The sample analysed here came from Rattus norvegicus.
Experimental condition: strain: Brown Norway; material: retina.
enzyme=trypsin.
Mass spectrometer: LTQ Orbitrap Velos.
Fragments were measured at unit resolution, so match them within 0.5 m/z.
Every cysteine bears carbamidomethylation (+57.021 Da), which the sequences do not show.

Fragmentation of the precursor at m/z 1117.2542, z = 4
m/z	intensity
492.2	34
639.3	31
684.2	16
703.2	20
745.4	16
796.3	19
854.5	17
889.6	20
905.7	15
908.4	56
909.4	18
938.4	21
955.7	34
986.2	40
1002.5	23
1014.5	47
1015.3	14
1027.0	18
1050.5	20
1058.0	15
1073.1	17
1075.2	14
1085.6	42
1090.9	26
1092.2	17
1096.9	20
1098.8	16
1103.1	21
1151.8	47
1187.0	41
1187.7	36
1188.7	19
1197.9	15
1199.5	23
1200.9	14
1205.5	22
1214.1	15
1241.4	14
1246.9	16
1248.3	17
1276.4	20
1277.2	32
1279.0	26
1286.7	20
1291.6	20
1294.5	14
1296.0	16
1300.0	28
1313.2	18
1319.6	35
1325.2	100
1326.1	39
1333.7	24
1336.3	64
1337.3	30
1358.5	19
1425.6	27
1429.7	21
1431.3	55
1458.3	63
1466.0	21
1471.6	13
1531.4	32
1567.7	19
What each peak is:
492.2 → y(4)
639.3 → y(5)
854.5 → y(7)
1014.5 → y(8)
1085.6 → y(19)++
1199.5 → y(21)++
1336.3 → y(24)++
1531.4 → y(27)++
745.4 → b(7)
908.4 → b(8)
1205.5 → b(11)
1333.7 → b(12)
703.2 → b(13)++
955.7 → b(17)++
1431.3 → b(39)+++
909.4 → b(8) isotope
1015.3 → y(8) isotope
Call: KGELSDDYPSLQAM(ox)GWDGTEVGSFHVQSGAWVCSQFPGYR as its M+1 isotope, 0.90
Modified residues: oxidation on M14 | Formula: C197H282N52O64S2 | Calculated monoisotopic mass: 4463.9852 Da | Intensity explained: 32% | Bond coverage: 14 of 39 | Protein match: Beta-crystallin A4 (Cryba4, P56374) | Precursor neutral mass: 4464.988 Da (M+1 peak) | Stretches of unproven order: K1-D7, P9-L11, M14-W16, G18-T19, E20-V21, G22-V32, S34-Q35, P37-Y39